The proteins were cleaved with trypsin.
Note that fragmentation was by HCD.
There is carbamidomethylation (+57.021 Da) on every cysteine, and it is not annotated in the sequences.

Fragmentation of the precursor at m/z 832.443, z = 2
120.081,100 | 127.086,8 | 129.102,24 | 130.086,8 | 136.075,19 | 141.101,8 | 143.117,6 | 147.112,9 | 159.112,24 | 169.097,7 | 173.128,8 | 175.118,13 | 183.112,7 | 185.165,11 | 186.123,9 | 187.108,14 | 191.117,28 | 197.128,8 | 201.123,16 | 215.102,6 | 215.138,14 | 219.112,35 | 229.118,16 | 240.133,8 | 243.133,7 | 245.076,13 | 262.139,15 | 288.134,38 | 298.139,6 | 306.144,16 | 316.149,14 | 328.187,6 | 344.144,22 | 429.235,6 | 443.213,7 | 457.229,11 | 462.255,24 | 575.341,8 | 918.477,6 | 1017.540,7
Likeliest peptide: FASVEIVDEVISLDK (confidence 0.99)
Modified residues: none; Cleavages seen: 8 of 14; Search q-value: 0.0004; Residues whose order the peaks leave open: F1-A2, V4-I6, D8-V10, S12-L13
Ion assignments:
120.081  imm(F)
129.102  y1-H2O
130.086  y1-NH3
147.112  y1
159.112  int. SV-CO
169.097  int. SV-H2O
173.128  int. IS-CO
183.112  int. IS-H2O
187.108  int. SV
191.117  a2
201.123  int. IS
215.102  int. VD
215.138  int. EI-CO
219.112  b2
229.118  int. VE
243.133  int. EI
245.076  int. DE
262.139  y2
288.134  b3-H2O
298.139  int. SVE-H2O
306.144  b3
316.149  int. SVE
328.187  int. IVD
344.144  int. VDE
429.235  int. SVEI
443.213  int. VDEV
457.229  int. EIVD
462.255  y4
575.341  y5
918.477  y8
1017.540  y9